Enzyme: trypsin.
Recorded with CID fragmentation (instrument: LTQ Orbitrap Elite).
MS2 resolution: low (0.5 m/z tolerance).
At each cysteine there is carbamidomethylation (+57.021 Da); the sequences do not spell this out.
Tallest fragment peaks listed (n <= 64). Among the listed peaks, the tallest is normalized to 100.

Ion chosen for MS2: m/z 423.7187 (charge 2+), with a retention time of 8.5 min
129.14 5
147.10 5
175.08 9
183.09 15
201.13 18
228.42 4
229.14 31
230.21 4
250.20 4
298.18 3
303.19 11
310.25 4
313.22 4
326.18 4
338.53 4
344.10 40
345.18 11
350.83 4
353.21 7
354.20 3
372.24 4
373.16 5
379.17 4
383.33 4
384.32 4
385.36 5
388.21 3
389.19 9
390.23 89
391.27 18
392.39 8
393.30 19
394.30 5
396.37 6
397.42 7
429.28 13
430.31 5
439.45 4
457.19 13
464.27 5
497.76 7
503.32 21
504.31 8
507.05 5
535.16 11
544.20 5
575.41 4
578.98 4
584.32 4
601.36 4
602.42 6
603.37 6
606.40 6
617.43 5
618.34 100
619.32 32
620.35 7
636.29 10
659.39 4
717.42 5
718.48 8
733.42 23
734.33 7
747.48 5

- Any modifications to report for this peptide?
  Modifications to report: none.

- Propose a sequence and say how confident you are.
  #1 LDDISQR, probability 99%

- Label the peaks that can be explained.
  175.08 -> y1 | 303.19 -> y2 | 390.23 -> y3 | 503.32 -> y4 | 618.34 -> y5 | 733.42 -> y6 | 229.14 -> b2 | 344.10 -> b3 | 457.19 -> b4 | 544.20 -> b5 | 372.24 -> y3-H2O | 373.16 -> y3-NH3 | 601.36 -> y5-NH3 | 326.18 -> b3-H2O | 201.13 -> a2 | 429.28 -> a4 | 391.27 -> y3 isotope | 504.31 -> y4 isotope | 619.32 -> y5 isotope | 734.33 -> y6 isotope

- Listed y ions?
  y1, y2, y3, y4, y5 and y6.

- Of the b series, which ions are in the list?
  b2, b3, b4 and b5.